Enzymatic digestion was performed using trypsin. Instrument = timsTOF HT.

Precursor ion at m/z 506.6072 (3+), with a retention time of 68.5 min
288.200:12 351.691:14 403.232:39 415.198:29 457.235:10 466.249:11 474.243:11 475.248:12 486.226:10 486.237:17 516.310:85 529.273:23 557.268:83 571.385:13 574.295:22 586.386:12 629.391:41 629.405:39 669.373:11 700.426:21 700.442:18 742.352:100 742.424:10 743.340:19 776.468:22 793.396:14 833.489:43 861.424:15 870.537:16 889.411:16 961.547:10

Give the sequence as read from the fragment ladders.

Precursor m/z 506.6072, charge 3+, neutral mass 1516.800 Da.

Here is the y series, read from the C-terminus and starting from water plus a proton (19.018):
y2 288.200: +269.182 = perhaps L/I + R (order unknown)
y3 403.232: +115.032 = D
y4 516.310: +113.078 = L/I
y5 629.405: +113.095 = L/I
y6 776.468: +147.063 = F
y7 833.489: +57.021 = G
y8 961.547: +128.058 = Q
What is left from the last y ion to MH+: 556.26 = residues left unassigned

b series (read from the N-terminus; start 1.007, a proton):
b? 415.198: +414.191 = residues left unassigned
b? 486.226: +71.028 = A
b? 557.268: +71.042 = A
b? 742.352: +185.084 = perhaps A + N, or G + Q (order unknown)
b? 889.411: +147.059 = F

Together the steps give <gap 414.191>AAQGFLLD<gap 269.182>, with each open stretch written as its mass. L is written for L/I.

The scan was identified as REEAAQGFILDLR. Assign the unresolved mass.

414.191: REE, 414.186 by calculation
269.182: LR, 269.185 by calculation
Calculated mass 1516.800 Da; observed 1516.800 Da.

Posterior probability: 99%
Ions assigned: 288.20 -> y2, 403.23 -> y3, 415.20 -> b3, 486.23 -> b4, 516.31 -> y4, 529.27 -> a5, 557.27 -> b5, 629.41 -> y5, 742.35 -> b7, 776.47 -> y6, 833.49 -> y7, 861.42 -> a8, 889.41 -> b8, 961.55 -> y8